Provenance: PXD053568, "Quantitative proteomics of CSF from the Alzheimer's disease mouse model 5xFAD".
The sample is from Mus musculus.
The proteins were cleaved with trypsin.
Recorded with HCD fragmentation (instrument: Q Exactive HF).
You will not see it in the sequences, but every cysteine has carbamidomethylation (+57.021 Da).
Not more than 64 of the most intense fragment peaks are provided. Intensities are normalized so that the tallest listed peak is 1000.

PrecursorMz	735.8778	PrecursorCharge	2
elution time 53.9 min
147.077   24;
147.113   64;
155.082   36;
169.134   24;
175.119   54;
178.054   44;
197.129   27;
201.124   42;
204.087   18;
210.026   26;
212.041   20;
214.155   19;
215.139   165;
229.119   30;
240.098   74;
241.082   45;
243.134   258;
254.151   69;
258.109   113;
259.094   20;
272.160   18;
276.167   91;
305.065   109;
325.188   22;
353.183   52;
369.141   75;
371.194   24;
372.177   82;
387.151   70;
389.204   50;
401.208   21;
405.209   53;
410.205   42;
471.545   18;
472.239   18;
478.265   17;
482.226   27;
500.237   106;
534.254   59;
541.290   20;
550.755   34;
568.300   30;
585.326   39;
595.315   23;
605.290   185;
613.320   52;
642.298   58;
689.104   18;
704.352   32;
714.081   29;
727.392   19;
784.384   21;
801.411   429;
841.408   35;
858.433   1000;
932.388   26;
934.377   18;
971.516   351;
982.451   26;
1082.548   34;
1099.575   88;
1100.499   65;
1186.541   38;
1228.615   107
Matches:
1. LEEQLGPVAEETR [99%]
Mods: none
Chemical formula: C62H103N17O24
Theoretical neutral mass: 1469.7362 Da
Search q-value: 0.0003
Taxon: Mus musculus
Peptide ends: one end was not made by the enzyme
Residues whose order the peaks leave open: L1-E2
What each peak is: 155.082 [int(GP)], 169.134 [int(PV-CO)], 175.119 [y1], 197.129 [int(PV)], 215.139 [a2], 240.098 [int(EQ-H2O)], 241.082 [int(EE-H2O)], 243.134 [b2], 254.151 [int(GPV)], 258.109 [int(EQ)], 259.094 [int(EE)], 276.167 [y2], 325.188 [int(GPVA)], 353.183 [int(EQL-H2O)], 369.141 [int(EEQ-H2O)], 371.194 [int(EQL)], 372.177 [b3], 387.151 [int(EEQ)], 401.208 [y7^2], 405.209 [y3], 472.239 [a4], 482.226 [b4-H2O], 500.237 [b4], 534.254 [y4], 541.290 [y10-H2O^2], 585.326 [a5], 595.315 [b5-H2O], 605.290 [y5], 613.320 [b5], 704.352 [y6], 784.384 [y7-NH3], 801.411 [y7], 841.408 [y8-NH3], 858.433 [y8], 971.516 [y9], 1082.548 [y10-NH3], 1099.575 [y10], 1228.615 [y11]